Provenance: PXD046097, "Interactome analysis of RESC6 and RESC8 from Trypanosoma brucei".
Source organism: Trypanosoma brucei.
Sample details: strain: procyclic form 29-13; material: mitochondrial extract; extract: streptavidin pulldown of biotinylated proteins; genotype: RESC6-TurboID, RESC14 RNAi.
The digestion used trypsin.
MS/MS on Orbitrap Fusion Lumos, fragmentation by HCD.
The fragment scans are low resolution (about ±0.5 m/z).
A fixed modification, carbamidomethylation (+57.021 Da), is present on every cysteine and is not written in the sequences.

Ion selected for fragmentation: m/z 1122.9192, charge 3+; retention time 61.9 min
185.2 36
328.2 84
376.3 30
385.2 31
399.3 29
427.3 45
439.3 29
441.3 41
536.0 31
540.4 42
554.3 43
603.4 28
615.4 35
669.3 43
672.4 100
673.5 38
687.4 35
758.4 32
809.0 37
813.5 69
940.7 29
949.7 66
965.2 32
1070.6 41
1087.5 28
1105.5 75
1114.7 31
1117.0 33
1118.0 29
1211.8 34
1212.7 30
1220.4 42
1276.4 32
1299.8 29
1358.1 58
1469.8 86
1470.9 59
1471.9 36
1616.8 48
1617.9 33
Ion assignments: 376.3 y3 +TKK; 615.4 y6 +PAA; 672.4 y7 +G; 1070.6 y11; 536.0 y11++; 1299.8 y13 +ND; 758.4 y15++ +DT; 1616.8 y16 +T; 809.0 y16++; 949.7 y19++ +PAI; 1220.4 y24++; 1358.1 y26++ +FQ; 328.2 b3 +LVD; 427.3 b4 +V; 540.4 b5 +L; 1469.8 b13; 940.7 y19-H2O++; 185.2 a2; 399.3 a4; 1117.0 parent-H2O+++; 673.5 y7 iso1; 1617.9 y16 iso1
Assignment: LVDVLLFQHFGAEPAITDTNDNNGIGPAATKK
Confidence in the match: probable, 90%
Other contenders: none
PTMs: none; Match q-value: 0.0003; Protein: Uncharacterized protein (Tb08.26N11.110, Q582A8); Residues: 23-54; Taxon: Trypanosoma brucei; Stretches of unproven order: L1-D3, F7-Q8, H9-E13, P14-I16, D18-T19, N20-D21, N22-I25, P27-A29, T30-K32